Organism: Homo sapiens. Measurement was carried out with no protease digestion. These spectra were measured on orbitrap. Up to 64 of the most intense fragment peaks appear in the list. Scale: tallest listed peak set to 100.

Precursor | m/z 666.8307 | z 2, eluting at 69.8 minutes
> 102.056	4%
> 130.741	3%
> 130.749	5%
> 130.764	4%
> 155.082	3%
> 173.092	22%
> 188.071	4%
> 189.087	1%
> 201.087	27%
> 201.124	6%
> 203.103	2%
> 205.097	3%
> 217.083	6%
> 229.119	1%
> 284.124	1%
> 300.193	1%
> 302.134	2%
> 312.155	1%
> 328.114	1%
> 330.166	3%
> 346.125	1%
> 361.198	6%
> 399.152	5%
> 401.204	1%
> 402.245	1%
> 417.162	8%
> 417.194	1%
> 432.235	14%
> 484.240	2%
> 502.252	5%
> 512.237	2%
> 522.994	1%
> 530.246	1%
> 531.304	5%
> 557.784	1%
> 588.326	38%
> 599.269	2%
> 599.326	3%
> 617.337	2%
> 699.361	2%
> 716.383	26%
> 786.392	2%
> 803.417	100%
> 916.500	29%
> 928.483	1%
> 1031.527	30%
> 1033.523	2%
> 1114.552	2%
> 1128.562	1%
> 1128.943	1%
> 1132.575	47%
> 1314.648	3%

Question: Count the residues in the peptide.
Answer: Length: 12 residues.

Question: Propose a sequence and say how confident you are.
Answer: AETDLSQGVARW, secure, 99%

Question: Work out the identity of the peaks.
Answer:
mz,ion
205.097,y1
361.198,y2
432.235,y3
531.304,y4
588.326,y5
716.383,y6
803.417,y7
916.500,y8
1031.527,y9
1132.575,y10
201.087,b2
302.134,b3
417.162,b4
530.246,b5
1128.562,b11
699.361,y6-17
786.392,y7-17
557.784,y10-18^2
284.124,b3-18
399.152,b4-18
512.237,b5-18
599.269,b6-18
173.092,a2
502.252,a5
189.087,int TD-28
201.124,int LS
217.083,int TD
229.119,int DL
312.155,int TDL-18
328.114,int ETD-18
330.166,int TDL
346.125,int ETD
102.056,E immonium

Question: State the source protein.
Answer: Extended synaptotagmin-1 (ESYT1, Q9BSJ8), residues 1081 to 1092.